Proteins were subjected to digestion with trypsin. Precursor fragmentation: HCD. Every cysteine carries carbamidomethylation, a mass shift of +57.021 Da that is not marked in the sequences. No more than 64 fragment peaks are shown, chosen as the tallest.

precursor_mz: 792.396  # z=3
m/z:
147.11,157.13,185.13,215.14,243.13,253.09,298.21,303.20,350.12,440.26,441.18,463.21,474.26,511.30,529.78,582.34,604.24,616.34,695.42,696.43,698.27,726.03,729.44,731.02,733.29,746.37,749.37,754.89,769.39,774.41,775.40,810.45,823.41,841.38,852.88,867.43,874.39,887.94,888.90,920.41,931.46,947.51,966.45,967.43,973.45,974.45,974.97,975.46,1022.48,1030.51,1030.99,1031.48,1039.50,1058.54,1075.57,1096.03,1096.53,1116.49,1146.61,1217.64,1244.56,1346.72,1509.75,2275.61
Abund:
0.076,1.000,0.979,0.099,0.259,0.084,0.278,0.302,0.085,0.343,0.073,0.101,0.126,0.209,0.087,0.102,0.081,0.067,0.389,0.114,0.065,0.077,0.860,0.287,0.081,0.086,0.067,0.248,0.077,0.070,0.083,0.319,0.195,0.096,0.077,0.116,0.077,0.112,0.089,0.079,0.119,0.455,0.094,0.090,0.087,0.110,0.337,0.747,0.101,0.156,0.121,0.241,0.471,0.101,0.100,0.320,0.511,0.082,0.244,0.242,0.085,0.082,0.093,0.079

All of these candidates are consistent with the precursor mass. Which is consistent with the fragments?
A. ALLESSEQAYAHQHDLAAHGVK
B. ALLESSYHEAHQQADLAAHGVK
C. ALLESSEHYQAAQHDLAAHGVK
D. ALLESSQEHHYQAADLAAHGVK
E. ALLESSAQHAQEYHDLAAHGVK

ALLESSEHYQAAQHDLAAHGVK (C). Matched b and y ions stand at 18 for A, 14 for B, 22 for C, 14 for D and 16 for E.

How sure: very strong
Fragment assignments: 147.11 = y1, 157.13 = a2, 185.13 = b2, 215.14 = internal-LE-CO, 243.13 = internal-LE, 253.09 = internal-HD, 298.21 = b3, 303.20 = y3, 440.26 = y4, 441.18 = internal-SSEH, 474.26 = y9++, 511.30 = y5, 529.78 = y10-NH3++, 582.34 = y6, 695.42 = y7, 731.02 = y20+++, 746.37 = y14-NH3++, 754.89 = y14++, 810.45 = y8, 823.41 = y15++, 867.43 = b8, 887.94 = y16++, 888.90 = b16-NH3++, 931.46 = y17++, 947.51 = y9, 966.45 = y18-NH3++, 974.97 = y18++, 975.46 = y18++ isotope, 1030.99 = y19-NH3++, 1039.50 = y19++, 1058.54 = y10-NH3, 1075.57 = y10, 1096.03 = y20++, 1096.53 = y20++ isotope, 1146.61 = y11, 1217.64 = y12